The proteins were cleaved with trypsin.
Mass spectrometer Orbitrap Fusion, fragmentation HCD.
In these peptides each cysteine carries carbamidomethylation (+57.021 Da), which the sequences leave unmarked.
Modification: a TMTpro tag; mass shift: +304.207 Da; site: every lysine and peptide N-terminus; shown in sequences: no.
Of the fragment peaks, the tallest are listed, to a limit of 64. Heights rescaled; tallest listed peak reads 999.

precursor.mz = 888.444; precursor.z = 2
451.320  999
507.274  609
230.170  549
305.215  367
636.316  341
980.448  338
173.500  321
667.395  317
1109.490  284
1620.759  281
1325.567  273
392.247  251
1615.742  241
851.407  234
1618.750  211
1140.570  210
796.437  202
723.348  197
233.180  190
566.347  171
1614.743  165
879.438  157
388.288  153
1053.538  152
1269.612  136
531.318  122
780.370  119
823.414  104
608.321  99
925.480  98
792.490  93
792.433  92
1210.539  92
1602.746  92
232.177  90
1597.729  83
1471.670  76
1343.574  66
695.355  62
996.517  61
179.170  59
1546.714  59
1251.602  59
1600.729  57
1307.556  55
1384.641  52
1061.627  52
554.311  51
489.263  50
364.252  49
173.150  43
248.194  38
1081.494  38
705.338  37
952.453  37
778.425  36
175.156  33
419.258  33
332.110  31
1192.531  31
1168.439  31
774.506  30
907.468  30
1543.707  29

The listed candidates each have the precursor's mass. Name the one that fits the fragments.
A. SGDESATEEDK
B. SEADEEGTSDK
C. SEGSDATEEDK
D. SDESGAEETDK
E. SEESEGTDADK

The answer is D.

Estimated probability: 99%
Fragment annotation:
305.215,intact tag
332.110,int DES
364.252,a_1
392.247,b_1
451.320,y_1
489.263,b_2-H2O
507.274,b_2
566.347,y_2
608.321,a_3
636.316,b_3
667.395,y_3
695.355,a_4
705.338,b_4-H2O
723.348,b_4
778.425,y_4-H2O
780.370,b_5
796.437,y_4
823.414,a_6
851.407,b_6
879.438,precursor-H2O^2
907.468,y_5-H2O
925.480,y_5
952.453,a_7
980.448,b_7
996.517,y_6
1053.538,y_7
1081.494,a_8
1109.490,b_8
1140.570,y_8
1192.531,b_9-H2O
1210.539,b_9
1251.602,y_9-H2O
1269.612,y_9
1307.556,b_10-H2O
1325.567,b_10
1384.641,y_10